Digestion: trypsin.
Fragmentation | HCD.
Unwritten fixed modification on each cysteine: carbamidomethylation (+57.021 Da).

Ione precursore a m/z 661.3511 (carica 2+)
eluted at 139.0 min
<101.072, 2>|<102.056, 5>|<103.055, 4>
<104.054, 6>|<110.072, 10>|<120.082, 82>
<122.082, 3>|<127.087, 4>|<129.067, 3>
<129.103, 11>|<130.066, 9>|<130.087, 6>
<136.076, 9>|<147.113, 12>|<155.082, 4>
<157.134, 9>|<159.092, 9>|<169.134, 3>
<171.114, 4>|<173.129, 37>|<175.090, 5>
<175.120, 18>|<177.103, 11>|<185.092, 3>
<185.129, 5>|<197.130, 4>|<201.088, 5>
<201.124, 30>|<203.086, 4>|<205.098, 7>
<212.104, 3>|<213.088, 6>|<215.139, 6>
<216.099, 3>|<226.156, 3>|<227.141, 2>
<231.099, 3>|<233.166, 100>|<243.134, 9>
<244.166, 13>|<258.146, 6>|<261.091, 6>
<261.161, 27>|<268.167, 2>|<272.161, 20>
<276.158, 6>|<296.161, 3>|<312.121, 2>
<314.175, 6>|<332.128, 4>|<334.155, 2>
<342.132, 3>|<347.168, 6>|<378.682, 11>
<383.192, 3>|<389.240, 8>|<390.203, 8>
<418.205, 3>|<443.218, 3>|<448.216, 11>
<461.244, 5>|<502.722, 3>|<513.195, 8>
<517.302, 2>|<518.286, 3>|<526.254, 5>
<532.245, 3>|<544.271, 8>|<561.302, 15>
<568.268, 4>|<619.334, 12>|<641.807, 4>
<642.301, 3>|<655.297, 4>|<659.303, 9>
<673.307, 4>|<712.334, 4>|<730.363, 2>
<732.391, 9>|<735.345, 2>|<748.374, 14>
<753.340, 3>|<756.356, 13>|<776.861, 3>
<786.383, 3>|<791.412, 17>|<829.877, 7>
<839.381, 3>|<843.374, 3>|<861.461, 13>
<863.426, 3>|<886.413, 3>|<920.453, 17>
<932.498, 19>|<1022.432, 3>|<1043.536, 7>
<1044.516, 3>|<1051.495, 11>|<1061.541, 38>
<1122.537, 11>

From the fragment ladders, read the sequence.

The precursor, m/z 661.3511 with charge state 2+, has neutral mass 1320.688 Da.

y ions read from the C-terminal end; the starting point is water plus a proton (19.018):
y1 147.113: +128.095 = K
y2 276.158: +129.045 = E
y3 389.240: +113.082 = L/I
y4 518.286: +129.046 = E
y5 619.334: +101.048 = T
y6 748.374: +129.040 = E
y7 861.461: +113.087 = L/I
y8 932.498: +71.037 = A
y9 1061.541: +129.043 = E
Taking the last y ion from MH+ leaves 260.15 = a mass that would fit F + L/I

Series: b; read from: N-terminus; start: a proton (1.007):
b2 261.161: +260.154 = a mass that would fit F + L/I
b3 390.203: +129.042 = E
b4 461.244: +71.041 = A

Combined: [260.154]EALETELEK. These steps give only the mass of each gap. Each L may be isoleucine.

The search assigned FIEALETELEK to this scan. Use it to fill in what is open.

FI accounts for the 260.154 gap (calc. 260.152).
Its calculated mass is 1320.681 Da, and the precursor gives 1320.688.

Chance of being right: 0.99
Fragment annotation:
233.166  a(2)
120.082  F immonium
1061.541  y(9)
261.161  b(2)
932.498  y(8)
748.374  y(6)
861.461  y(7)
619.334  y(5)
147.113  y(1)
129.103  y(1)-18
243.134  int. IE
157.134  int. AL-28
390.203  b(3)
389.240  y(3)
1043.536  y(9)-18
258.146  y(2)-18
314.175  int. IEA
213.088  int. ET-18
130.087  y(1)-17
276.158  y(2)
215.139  int. IE-28
201.088  int. EA
461.244  b(4)
185.129  int. AL
102.056  E immonium
518.286  y(4)
231.099  int. ET
296.161  int. IEA-18
1044.516  y(9)-17
443.218  int. EALE
730.363  y(6)-18